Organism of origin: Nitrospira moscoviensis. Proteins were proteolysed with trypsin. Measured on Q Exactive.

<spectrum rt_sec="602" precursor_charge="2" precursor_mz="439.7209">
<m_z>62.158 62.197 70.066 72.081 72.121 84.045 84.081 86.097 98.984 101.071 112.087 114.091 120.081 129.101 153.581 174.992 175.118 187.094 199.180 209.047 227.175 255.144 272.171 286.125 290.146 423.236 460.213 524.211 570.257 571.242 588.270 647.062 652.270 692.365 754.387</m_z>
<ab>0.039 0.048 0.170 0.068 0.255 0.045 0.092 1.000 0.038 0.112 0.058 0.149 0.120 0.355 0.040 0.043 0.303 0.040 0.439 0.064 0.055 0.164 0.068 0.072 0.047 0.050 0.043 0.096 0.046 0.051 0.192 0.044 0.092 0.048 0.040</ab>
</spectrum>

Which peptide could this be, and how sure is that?
LLQSM(+15.99)DR
Est. probability: 0.98
Other contenders: none close

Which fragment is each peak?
[(84.045, "immonium Q-NH3"), (86.097, "immonium L/I"), (101.071, "immonium Q"), (112.087, "immonium R-NH3"), (175.118, "y1"), (199.180, "a2"), (227.175, "b2"), (290.146, "y2"), (460.213, "y4-CH4SO"), (524.211, "y4"), (588.270, "y5-CH4SO"), (652.270, "y5")]

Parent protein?
Uncharacterized protein (NITMOv2_4865, A0A0K2GJV2), residues 103 to 109.